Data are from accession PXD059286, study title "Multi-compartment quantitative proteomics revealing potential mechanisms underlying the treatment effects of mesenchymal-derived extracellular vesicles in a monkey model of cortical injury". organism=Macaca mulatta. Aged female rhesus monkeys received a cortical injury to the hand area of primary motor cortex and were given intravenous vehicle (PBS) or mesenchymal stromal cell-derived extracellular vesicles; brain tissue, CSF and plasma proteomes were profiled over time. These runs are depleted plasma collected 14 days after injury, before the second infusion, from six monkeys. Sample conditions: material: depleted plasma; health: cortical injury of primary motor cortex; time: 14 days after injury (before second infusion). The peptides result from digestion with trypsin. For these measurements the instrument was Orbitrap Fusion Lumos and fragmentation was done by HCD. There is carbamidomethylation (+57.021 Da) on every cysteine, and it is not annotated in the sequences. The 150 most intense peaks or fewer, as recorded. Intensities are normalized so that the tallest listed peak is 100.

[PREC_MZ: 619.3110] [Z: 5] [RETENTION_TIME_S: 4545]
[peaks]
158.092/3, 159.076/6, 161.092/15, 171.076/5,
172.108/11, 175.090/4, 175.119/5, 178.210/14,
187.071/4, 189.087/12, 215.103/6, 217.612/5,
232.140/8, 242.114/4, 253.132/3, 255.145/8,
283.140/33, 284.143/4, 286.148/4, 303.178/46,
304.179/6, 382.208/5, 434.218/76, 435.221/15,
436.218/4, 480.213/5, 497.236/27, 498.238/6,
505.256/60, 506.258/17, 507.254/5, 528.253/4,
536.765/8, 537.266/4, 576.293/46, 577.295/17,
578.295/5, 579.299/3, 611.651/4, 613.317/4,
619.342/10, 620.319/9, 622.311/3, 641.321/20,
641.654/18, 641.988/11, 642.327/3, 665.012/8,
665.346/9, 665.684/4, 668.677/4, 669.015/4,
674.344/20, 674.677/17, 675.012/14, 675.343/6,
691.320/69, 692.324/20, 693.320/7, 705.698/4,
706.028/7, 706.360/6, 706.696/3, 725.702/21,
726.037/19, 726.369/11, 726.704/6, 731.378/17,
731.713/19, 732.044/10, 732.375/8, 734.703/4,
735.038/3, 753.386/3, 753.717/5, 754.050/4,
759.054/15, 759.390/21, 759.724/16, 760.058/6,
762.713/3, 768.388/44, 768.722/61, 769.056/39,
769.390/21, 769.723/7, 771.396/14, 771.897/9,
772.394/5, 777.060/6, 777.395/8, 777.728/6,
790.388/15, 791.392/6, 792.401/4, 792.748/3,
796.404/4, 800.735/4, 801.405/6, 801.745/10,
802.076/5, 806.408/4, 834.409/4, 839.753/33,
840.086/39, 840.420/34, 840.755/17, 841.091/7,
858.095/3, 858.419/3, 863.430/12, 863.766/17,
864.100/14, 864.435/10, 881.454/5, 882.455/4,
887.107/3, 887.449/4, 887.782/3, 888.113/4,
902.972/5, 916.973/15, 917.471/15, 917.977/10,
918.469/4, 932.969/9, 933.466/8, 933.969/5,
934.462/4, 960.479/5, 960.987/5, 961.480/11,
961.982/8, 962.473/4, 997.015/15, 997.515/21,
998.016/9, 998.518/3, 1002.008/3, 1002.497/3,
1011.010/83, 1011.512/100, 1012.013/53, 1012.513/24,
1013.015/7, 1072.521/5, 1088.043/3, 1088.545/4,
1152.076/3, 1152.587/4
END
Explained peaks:
y1	175.119
y2	232.140
y3	303.178
y4	434.218
y4^2+	217.612
y5	505.256
y5^2+	253.132
y6	576.293
y7	691.320
y8	790.388
y11	1072.521
y11^2+	536.765
b2	189.087
b14^2+	771.396
b16^2+	932.969
b16^3+	622.311
b17^2+	961.480
b17^3+	641.321
b18^2+	1011.010
b18^3+	674.344
b20^2+	1088.043
b20^3+	725.702
b21^2+	1152.076
b21^3+	768.388
b22^3+	801.405
b23^3+	839.753
b24^3+	863.430
b25^3+	887.107
y1-NH3	158.092
y3-NH3	286.148
y11-NH3^2+	528.253
b2-H2O	171.076
b3-H2O	242.114
b18-H2O^2+	1002.008
b18-NH3^2+	1002.497
a2	161.092
int SA	159.076
int DA	187.071
int VD	215.103
int PGQ	283.140
int VPGQ	382.208
int PGQVD	497.236
int PGQ iso1	284.143
y3 iso1	304.179
y4 iso1	435.221
int PGQVD iso1	498.238
y5 iso1	506.258
y11^2+ iso1	537.266
y6 iso1	577.295
y6 iso2	578.295
y6 iso3	579.299
b17^3+ iso1	641.654
b17^3+ iso2	641.988
b17^3+ iso3	642.327
b18^3+ iso1	674.677
b18^3+ iso2	675.012
b18^3+ iso3	675.343
y7 iso1	692.324
b20^3+ iso1	726.037
b20^3+ iso2	726.369
b20^3+ iso3	726.704
b21^3+ iso1	768.722
b21^3+ iso2	769.056
b21^3+ iso3	769.390
b14^2+ iso1	771.897
b14^2+ iso2	772.394
y8 iso1	791.392
y8 iso2	792.401
b22^3+ iso1	801.745
b22^3+ iso2	802.076
b23^3+ iso1	840.086
b23^3+ iso2	840.420
b23^3+ iso3	840.755
b24^3+ iso1	863.766
b24^3+ iso2	864.100
b24^3+ iso3	864.435
b25^3+ iso1	887.449
b25^3+ iso2	887.782
b25^3+ iso3	888.113
b16^2+ iso1	933.466
b16^2+ iso2	933.969
b16^2+ iso3	934.462
b17^2+ iso1	961.982
b18^2+ iso1	1011.512
b18^2+ iso2	1012.013
b18^2+ iso3	1012.513
b20^2+ iso1	1088.545
b21^2+ iso1	1152.587
Possible peptides:
1. TSAGMRQPQLISRDWHGVPGQVDAAMAGR: 99%
Modifications: none; Formula: C130H210N44O40S2; Calculated mass: 3091.5192 Da; Precursor error: -0.2 ppm; Measured neutral mass: 3091.519 Da; Stretches of unproven order: T1-S2, A3-D14, W15-H16, P19-G20